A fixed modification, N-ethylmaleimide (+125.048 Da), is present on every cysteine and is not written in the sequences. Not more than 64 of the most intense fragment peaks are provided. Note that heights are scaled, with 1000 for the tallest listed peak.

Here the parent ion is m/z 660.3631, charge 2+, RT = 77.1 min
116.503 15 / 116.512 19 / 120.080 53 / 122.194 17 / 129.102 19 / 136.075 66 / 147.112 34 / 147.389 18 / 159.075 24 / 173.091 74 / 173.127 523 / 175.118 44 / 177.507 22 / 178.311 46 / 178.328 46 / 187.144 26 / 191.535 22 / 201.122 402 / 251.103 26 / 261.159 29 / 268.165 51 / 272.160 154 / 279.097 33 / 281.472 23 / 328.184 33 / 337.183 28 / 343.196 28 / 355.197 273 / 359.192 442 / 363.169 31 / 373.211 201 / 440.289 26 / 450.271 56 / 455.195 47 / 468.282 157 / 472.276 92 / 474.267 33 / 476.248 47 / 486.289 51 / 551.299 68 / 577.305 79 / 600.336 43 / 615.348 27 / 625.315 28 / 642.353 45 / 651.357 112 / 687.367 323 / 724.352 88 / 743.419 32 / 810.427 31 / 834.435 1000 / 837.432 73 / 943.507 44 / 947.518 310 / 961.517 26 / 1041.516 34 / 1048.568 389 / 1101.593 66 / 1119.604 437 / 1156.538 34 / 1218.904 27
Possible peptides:
1. SLATIFSQLPDK - 99%
Modifications: none; Elemental formula: C60H98N14O19; Mass error: -1.2 ppm; Matched intensity: 81%; Bond coverage: 9 of 11; Observed mass: 1318.712 Da
Annotation:
116.503 15 (?) / 116.512 19 (?) / 120.080 53 (imm F) / 122.194 17 (?) / 129.102 19 (y1-H2O) / 136.075 66 (?) / 147.112 34 (y1) / 147.389 18 (?) / 159.075 24 (?) / 173.091 74 (int(AT)) / 173.127 523 (a2) / 175.118 44 (?) / 177.507 22 (?) / 178.311 46 (?) / 178.328 46 (?) / 187.144 26 (?) / 191.535 22 (?) / 201.122 402 (b2) / 251.103 26 (?) / 261.159 29 (int(IF)) / 268.165 51 (?) / 272.160 154 (b3) / 279.097 33 (?) / 281.472 23 (?) / 328.184 33 (?) / 337.183 28 (?) / 343.196 28 (?) / 355.197 273 (b4-H2O) / 359.192 442 (y3) / 363.169 31 (?) / 373.211 201 (b4) / 440.289 26 (?) / 450.271 56 (?) / 455.195 47 (?) / 468.282 157 (b5-H2O) / 472.276 92 (y4) / 474.267 33 (y8^2+) / 476.248 47 (int(IFSQ)) / 486.289 51 (b5) / 551.299 68 (y10-H2O^2+) / 577.305 79 (?) / 600.336 43 (y5) / 615.348 27 (b6-H2O) / 625.315 28 (?) / 642.353 45 (?) / 651.357 112 (prec-H2O^2+) / 687.367 323 (y6) / 724.352 88 (?) / 743.419 32 (?) / 810.427 31 (?) / 834.435 1000 (y7) / 837.432 73 (?) / 943.507 44 (?) / 947.518 310 (y8) / 961.517 26 (?) / 1041.516 34 (?) / 1048.568 389 (y9) / 1101.593 66 (y10-H2O) / 1119.604 437 (y10) / 1156.538 34 (?) / 1218.904 27 (?)
Likely co-fragmented peptide: YDGFLM[Oxidation]GFPTR (2+), giving 175.12 [y1], 279.10 [b2], 577.31 [y5], 837.43 [y7], 1041.52 [y9], 1156.54 [y10]

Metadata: The study's record names Yarrowia lipolytica and Rhodotorula toruloides. Experimental condition: strain: IFO0880; material: cells; method: label-free data-dependent acquisition, Orbitrap Fusion Lumos. Proteolysis: trypsin. Peptide fragmentation: HCD.